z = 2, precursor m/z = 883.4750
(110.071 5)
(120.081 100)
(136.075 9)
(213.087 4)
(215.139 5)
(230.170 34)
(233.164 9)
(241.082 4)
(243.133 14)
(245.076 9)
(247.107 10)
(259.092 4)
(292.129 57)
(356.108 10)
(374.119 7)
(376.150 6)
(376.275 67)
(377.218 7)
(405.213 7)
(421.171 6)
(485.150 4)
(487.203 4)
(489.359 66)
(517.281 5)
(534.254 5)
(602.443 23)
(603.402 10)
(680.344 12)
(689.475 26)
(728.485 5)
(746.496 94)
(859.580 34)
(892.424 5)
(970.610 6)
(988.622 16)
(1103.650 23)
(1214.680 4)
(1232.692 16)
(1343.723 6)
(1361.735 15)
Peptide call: SGFIEEDELGSILK[TMT6plex]
Estimated probability: 0.99
Lower-ranked matches: none in contention
Calculated mass: 1764.9348 Da
Bonds covered: 11 of 13
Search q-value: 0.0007
Measured neutral mass: 1764.935 Da
Order taken from the database: S1-F3
Explained peaks: {"imm(F)": 120.081, "y5": 746.496, "y1": 376.275, "y2": 489.359, "b3": 292.129, "tag ion": 230.170, "y6": 859.580, "y4": 689.475, "y3": 602.443, "y8": 1103.650, "y7": 988.622, "y9": 1232.692, "y10": 1361.735, "internal IE": 243.133, "internal EED-H2O": 356.108, "internal ED": 245.076, "internal EED": 374.119, "a4": 377.218, "b4": 405.213, "y10-H2O": 1343.723, "y7-H2O": 970.610, "internal IE-CO": 215.139, "b5": 534.254, "y5-H2O": 728.485, "internal IEED": 487.203, "y9-H2O": 1214.680, "internal EE-H2O": 241.082, "internal EE": 259.092}

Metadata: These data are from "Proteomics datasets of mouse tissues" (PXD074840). The sample comes from Mus musculus. Experimental condition: strain: C57BL/6N; sex: male and female mixed in TMT set. The digestion used trypsin. Fragmentation was carried out by HCD, with Orbitrap Exploris 240 as the instrument.